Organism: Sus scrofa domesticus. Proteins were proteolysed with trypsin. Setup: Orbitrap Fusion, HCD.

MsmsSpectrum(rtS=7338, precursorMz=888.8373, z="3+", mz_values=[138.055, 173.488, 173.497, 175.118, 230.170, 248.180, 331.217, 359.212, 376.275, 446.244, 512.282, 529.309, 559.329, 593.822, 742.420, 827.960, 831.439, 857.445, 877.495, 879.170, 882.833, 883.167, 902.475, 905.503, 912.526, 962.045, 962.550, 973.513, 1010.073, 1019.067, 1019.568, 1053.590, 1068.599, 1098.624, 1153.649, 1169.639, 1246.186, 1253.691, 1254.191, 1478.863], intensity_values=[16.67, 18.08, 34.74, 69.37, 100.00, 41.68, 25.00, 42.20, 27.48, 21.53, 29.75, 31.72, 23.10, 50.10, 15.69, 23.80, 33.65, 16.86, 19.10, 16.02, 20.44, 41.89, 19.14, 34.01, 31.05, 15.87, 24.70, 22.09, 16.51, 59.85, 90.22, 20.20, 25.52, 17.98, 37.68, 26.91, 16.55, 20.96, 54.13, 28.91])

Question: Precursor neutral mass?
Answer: 2663.490 Da = 3 × (m/z − 1.00728).

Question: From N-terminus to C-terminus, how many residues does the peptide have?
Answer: The peptide has 25 residues.

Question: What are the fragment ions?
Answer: {"y_1": 175.118, "y_5": 529.309, "y_7": 742.420, "y_9": 912.526, "y_11": 1098.624, "y_15": 1478.863, "y_21 2+": 1010.073, "y_22 2+": 1053.590, "y_24 2+": 1153.649, "b_1": 359.212, "b_2": 446.244, "b_3": 559.329, "b_6": 831.439, "b_7": 902.475, "b_8": 973.513, "b_10 2+": 593.822, "b_17 2+": 905.503, "b_18 2+": 962.045, "b_19 2+": 1019.067, "b_20 2+": 1068.599, "y_5-NH3": 512.282, "a_1": 331.217, "parent-H2O 3+": 882.833, "parent-NH3 3+": 883.167, "whole tag": 230.170, "b_18 2+ M+1": 962.550, "b_19 2+ M+1": 1019.568}

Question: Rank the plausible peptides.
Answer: [TMT6plex]-ESLSGQAAGRPLVASVGLNVPASVR (firm)

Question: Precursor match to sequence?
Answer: A theoretical m/z of 888.8380 puts the error at -0.8 ppm.

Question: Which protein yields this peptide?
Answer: Ubiquinol-cytochrome c reductase, Rieske iron-sulfur polypeptide 1 (UQCRFS1, F1RNZ1), residues 78 to 102 (not unique: other genes encoding it, 7).

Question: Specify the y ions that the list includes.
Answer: y1, y5, y7, y9, y11, y15, y21, y22 and y24.